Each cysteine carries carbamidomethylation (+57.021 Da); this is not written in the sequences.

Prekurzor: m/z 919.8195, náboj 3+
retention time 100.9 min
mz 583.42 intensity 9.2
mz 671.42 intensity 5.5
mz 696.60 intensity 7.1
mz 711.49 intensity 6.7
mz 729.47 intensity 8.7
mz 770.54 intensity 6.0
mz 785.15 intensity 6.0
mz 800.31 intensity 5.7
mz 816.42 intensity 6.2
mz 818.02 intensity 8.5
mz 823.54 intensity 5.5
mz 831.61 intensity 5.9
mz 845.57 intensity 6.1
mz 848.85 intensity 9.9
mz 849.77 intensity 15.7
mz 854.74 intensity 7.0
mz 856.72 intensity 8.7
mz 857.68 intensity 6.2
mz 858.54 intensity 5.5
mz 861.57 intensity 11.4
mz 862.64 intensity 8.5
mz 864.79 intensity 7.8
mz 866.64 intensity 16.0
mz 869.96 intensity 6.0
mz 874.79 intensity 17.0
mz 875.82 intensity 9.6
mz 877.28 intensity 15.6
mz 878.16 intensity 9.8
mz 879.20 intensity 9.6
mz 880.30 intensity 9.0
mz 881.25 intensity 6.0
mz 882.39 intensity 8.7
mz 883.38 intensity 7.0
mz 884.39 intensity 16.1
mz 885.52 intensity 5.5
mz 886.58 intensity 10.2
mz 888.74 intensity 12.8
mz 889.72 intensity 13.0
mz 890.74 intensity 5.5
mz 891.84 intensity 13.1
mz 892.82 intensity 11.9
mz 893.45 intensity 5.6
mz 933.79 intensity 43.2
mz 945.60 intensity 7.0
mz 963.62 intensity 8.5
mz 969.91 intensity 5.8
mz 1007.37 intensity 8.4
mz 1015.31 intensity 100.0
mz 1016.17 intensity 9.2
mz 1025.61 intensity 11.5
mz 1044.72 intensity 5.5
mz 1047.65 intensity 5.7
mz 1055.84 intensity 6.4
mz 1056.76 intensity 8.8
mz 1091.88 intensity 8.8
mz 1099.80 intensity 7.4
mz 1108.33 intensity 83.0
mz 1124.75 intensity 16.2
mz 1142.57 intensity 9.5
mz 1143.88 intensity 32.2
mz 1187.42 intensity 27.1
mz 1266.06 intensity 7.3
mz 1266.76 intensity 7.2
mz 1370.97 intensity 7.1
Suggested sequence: LLGTSAWYAPGAAGAFVVESIIHNQGK
Probability correct: 0.99
PTMs: none
Calculated monoisotopic mass: 2756.4286 Da
Precursor mass error: +2.9 ppm
Share of listed intensity explained: 49%
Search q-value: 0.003
Precursor neutral mass: 2756.437 Da
Peak labels:
y5+	583.42
y6+	696.60
b7-H2O+	711.49
b7+	729.47
y17++	849.77
y26+++	882.39
y19++	933.79
b9-H2O+	945.60
b9+	963.62
y20++	1015.31
y9+	1025.61
y21++	1108.33
y10+	1124.75
y22++	1143.88
y23++	1187.42
y12+	1370.97

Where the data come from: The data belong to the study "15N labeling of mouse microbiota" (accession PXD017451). Conditions of this sample: organism: Mus musculus gut microbiota; material: stool; treatment: 15N-labelled diet; mixture: labelled sample plus unlabelled day 0 reference. Digestion: trypsin. Fragmentation: CID; instrument: LTQ Orbitrap Elite. The fragment scans are low resolution (about ±0.5 m/z).